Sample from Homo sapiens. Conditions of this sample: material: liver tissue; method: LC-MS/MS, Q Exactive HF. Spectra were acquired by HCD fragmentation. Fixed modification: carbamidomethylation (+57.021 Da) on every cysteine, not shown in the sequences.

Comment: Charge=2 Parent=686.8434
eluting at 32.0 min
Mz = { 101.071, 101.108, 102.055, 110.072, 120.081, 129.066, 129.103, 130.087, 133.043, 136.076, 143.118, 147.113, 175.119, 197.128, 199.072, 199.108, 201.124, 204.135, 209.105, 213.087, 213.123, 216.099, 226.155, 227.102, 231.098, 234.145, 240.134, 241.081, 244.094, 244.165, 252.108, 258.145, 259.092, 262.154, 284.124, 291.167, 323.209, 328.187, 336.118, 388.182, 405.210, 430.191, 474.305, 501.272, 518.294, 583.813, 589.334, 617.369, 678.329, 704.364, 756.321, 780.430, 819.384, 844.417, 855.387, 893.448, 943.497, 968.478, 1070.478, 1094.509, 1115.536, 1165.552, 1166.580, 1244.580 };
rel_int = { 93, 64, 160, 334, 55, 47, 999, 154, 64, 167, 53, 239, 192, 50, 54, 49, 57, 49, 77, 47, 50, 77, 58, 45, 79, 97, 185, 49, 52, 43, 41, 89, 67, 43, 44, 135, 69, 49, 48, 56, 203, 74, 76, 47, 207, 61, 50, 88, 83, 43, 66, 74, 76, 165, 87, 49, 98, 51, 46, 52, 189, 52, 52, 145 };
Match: KEGDYYVLNGSK - 99%
Modified residues: none
Elemental formula: C61H93N15O21
Calculated mass: 1371.6670 Da
Mass error: +3.8 ppm
Explained intensity: 58%
Bonds covered: 10 of 11
From protein: Short/branched chain specific acyl-CoA dehydrogenase, mitochondrial (ACADSB, P45954)
Location: 194-205
Explained peaks: y1 (147.113); y2 (234.145); y3 (291.167); y4 (405.210); y5 (518.294); y6 (617.369); y7 (780.430); y8 (943.497); y10 (1115.536); y11 (1244.580); b2 (258.145); b4 (430.191); b6 (756.321); b7 (855.387); b8 (968.478); y1-18 (129.103); y1-17 (130.087); y4-17 (388.182); y5-17 (501.272); b2-18 (240.134); a1 (101.108); precursor-17^2 (678.329); int. GDY (336.118); imm. E (102.055); imm. Y (136.076)